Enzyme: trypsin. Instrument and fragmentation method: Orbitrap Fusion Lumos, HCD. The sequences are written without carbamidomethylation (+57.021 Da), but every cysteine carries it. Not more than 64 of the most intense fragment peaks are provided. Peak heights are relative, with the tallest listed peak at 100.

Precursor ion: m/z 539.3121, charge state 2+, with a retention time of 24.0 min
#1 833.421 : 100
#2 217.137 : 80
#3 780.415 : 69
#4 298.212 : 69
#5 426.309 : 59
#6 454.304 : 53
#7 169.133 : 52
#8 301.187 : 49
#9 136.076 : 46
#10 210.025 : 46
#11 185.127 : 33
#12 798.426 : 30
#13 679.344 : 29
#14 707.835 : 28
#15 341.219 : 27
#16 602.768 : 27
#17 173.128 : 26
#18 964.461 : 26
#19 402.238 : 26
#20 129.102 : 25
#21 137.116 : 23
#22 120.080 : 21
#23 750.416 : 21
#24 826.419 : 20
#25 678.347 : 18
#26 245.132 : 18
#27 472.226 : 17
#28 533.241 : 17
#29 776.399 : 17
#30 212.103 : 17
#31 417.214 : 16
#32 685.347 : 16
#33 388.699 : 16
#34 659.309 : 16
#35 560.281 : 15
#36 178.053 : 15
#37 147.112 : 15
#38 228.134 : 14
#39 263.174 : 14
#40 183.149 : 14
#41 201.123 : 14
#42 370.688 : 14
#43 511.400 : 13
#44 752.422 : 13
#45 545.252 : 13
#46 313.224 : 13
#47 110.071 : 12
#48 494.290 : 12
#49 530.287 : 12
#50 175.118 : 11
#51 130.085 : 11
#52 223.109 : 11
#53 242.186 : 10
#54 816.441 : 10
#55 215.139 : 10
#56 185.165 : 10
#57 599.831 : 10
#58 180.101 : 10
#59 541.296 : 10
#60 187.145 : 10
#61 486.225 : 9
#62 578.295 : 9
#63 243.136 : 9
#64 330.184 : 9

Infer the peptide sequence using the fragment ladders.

Taking the precursor at m/z 539.3121 with its charge of 2+, we get a neutral mass of 1076.610 Da.

In the y series, reading runs from the C-terminus and begins at water plus a proton (19.018):
y1 185.127: +166.109 = R(+10.01)
y2 298.212: +113.085 = L/I
y(n) 685.347: +387.135 = unidentified residues
y(n) 798.426: +113.079 = L/I
Interval from the last y ion to the full peptide (MH+): 279.19 = unidentified residues

Combined: [gap 279.19]L[gap 387.135]LR(+10). These steps give only the mass of each gap. Each L may be isoleucine.

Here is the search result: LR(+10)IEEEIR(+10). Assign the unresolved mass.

279.19 = LR(+10) (calculated 279.193)
387.135 = EEE (calculated 387.128)
Its calculated mass is 1076.609 Da, and the precursor gives 1076.610.

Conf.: very strong
Identified fragments: y1 = 185.127 | b2-NH3 = 263.174 | y2 = 298.212 | y5 = 685.347 | a6 = 752.422 | b6 = 780.415 | y6 = 798.426